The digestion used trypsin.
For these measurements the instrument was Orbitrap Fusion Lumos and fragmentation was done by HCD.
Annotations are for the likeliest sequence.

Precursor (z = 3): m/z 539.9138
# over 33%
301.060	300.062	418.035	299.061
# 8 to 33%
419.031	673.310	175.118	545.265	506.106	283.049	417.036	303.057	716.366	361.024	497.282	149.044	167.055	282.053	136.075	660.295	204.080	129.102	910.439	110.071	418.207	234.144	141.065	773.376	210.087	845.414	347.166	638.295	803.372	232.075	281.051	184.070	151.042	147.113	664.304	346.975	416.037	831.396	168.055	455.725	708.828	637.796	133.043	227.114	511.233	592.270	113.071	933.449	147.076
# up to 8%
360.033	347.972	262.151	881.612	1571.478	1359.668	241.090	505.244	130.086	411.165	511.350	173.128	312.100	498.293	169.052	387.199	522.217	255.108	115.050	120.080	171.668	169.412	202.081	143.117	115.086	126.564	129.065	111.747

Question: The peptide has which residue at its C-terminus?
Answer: R, arginine.

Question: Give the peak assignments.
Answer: imm H (110.071), b2 (115.050), imm Y (136.075), y1 (175.118), b3-H2O (184.070), b3 (202.081), b4-H2O (255.108), y2 (262.151), y7^2 (387.199), y8^2 (455.725), y5 (545.265), y11^2 (637.796), y11^2 13C (638.295), y6 (660.295), y12-H2O^2 (664.304), y12^2 (673.310), y13^2 (708.828), y7 (773.376), y8 (910.439)

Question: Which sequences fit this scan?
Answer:
1. GGSAASNYHLDGPESR (prob. 0.99)

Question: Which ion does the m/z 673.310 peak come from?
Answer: The identity of the m/z 673.310 peak is y12^2: the last 12 residues (ASNYHLDGPESR), charge 2+.

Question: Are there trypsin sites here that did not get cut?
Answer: None.

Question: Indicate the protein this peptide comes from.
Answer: KRR-R motif-containing protein 1 (AT9943_LOCUS18663, A0A7G2F802), residues 1449 to 1464; it is shared, with other genes numbering 5.